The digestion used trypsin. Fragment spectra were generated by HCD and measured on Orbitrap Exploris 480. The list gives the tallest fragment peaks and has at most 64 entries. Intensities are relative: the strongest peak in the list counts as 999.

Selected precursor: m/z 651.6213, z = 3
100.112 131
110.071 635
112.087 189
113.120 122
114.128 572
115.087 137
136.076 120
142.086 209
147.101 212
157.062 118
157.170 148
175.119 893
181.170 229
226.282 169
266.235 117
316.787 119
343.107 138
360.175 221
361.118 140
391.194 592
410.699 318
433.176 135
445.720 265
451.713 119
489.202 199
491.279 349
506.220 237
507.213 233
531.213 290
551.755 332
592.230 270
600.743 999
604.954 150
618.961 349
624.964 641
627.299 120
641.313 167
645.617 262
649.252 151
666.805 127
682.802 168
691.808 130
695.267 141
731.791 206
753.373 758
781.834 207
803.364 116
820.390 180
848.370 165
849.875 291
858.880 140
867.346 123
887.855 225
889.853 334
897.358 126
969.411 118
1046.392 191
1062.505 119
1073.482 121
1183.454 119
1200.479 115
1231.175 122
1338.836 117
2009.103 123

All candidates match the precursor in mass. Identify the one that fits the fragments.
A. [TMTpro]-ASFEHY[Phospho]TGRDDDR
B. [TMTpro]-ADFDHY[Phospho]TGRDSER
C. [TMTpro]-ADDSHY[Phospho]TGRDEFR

(B)

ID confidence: 0.99
Assignments:
- 110.071: Imm-H
- 112.087: Imm-R-NH3
- 136.076: Imm-Y
- 175.119: y(1)
- 360.175: y(6)²⁺
- 391.194: y(3)
- 410.699: y(7)²⁺
- 445.720: b(5)²⁺
- 491.279: b(2)
- 506.220: y(4)
- 592.230: y(9)-NH3²⁺
- 600.743: y(9)²⁺
- 618.961: precursor-H3PO4³⁺
- 645.617: precursor-H2O³⁺
- 649.252: y(10)-H2O²⁺
- 731.791: y(11)²⁺
- 753.373: b(4)
- 781.834: b(10)²⁺
- 803.364: y(7)-NH3
- 820.390: y(7)
- 1046.392: y(8)-NH3
- 1183.454: y(9)-NH3
- 1200.479: y(9)